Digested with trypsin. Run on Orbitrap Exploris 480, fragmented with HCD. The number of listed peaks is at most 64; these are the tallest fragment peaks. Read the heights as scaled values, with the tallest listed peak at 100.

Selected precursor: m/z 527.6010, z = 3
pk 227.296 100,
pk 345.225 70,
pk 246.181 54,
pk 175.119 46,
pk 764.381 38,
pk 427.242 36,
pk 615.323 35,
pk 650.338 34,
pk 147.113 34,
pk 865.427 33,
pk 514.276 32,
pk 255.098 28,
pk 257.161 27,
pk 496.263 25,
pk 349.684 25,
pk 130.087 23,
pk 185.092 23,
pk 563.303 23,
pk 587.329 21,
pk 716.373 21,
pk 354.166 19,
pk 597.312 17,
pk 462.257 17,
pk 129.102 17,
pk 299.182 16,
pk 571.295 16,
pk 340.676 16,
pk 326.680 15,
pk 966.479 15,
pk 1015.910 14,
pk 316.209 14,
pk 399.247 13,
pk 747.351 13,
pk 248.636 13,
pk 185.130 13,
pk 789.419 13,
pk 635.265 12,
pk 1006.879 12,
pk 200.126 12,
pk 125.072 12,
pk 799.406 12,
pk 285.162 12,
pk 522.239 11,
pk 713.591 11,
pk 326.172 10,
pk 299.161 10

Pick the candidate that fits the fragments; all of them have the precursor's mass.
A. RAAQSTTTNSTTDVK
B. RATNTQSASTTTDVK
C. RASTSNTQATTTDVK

The peptide is RAAQSTTTNSTTDVK (A).

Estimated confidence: 99%
Ion assignments:
* 129.102 = y1-H2O
* 130.087 = y1-NH3
* 147.113 = y1
* 246.181 = y2
* 248.636 = b5-H2O++
* 299.161 = b6-H2O++
* 299.182 = b3
* 349.684 = b7-H2O++
* 399.247 = a4
* 427.242 = b4
* 462.257 = y4
* 496.263 = b5-H2O
* 514.276 = b5
* 563.303 = y5
* 587.329 = a6
* 597.312 = b6-H2O
* 615.323 = b6
* 650.338 = y6
* 716.373 = b7
* 747.351 = y7-NH3
* 764.381 = y7
* 799.406 = b8-H2O
* 865.427 = y8
* 966.479 = y9